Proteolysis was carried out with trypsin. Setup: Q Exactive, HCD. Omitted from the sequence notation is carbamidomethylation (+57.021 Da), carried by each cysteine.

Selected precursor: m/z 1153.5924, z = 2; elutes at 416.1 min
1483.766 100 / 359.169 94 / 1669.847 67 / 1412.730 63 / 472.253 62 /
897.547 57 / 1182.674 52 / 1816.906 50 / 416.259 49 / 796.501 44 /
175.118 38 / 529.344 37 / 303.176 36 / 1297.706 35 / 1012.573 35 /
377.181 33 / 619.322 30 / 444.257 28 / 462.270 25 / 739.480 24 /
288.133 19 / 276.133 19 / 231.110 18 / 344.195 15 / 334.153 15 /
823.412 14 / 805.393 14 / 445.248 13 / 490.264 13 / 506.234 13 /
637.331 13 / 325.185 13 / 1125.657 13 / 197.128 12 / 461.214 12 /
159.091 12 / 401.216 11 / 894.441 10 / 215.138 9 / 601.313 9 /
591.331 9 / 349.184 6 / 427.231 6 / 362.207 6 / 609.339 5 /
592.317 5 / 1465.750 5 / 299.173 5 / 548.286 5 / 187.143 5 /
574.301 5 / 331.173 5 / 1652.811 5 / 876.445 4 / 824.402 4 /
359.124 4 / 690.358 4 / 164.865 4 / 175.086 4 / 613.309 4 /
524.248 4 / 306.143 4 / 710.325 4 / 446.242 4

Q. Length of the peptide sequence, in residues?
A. Number of residues: 21.

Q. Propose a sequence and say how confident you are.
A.
1. AGFTIFWADDGLDTGPILLQR (99%)

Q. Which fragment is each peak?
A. 159.091 immonium W, 175.118 y(1), 187.143 int(TI-CO), 197.128 int(TI-H2O), 215.138 int(TI), 276.133 b(3), 288.133 int(GFT-H2O), 303.176 y(2), 306.143 int(GFT), 334.153 int(FW), 344.195 int(FTI-H2O), 349.184 a(4), 359.169 b(4)-H2O, 362.207 int(FTI), 377.181 b(4), 416.259 y(3), 462.270 a(5), 472.253 b(5)-H2O, 490.264 b(5), 529.344 y(4), 548.286 int(TIFW), 609.339 a(6), 619.322 b(6)-H2O, 637.331 b(6), 739.480 y(6), 796.501 y(7), 805.393 b(7)-H2O, 823.412 b(7), 894.441 b(8), 897.547 y(8), 1012.573 y(9), 1125.657 y(10), 1182.674 y(11), 1297.706 y(12), 1412.730 y(13), 1465.750 y(14)-H2O, 1483.766 y(14), 1652.811 y(15)-NH3, 1669.847 y(15), 1816.906 y(16)